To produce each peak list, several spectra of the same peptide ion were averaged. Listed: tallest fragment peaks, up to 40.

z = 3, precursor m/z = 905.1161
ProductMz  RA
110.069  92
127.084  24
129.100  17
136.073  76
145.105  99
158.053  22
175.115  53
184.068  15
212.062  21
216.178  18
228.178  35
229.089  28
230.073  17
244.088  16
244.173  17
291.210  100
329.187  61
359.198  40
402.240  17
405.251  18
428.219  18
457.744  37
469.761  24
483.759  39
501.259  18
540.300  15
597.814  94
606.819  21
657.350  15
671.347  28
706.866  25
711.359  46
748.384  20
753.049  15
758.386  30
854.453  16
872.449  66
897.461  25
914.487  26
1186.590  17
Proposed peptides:
1) (itraq4)-VDS(ph)EK(itraq4)HIDFATTSPFGGARPGR: fairly high, 95%
Elemental formula: C110[13C]6H182N33[15N]2O38P; Calculated monoisotopic mass: 2712.3265 Da; Matched intensity: 62%
Assigned peaks: 110.069 imm H, 145.105 cleaved tag, 175.115 y1, 216.178 a1, 244.173 b1, 329.187 y3, 359.198 b2, 402.240 int. EK(itraq4), 428.219 b3-H3PO4, 457.744 y9++, 483.759 b6-H3PO4++, 501.259 y10++, 540.300 b7-H3PO4++, 597.814 b8-H3PO4++, 671.347 b9-H3PO4++, 706.866 b10-H3PO4++, 711.359 y14++, 872.449 p-H3PO4+++, 897.461 y9-NH3, 914.487 y9, 1186.590 y12-NH3

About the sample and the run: Biological source: Plasmodium falciparum. For these spectra the fragmentation method was HCD.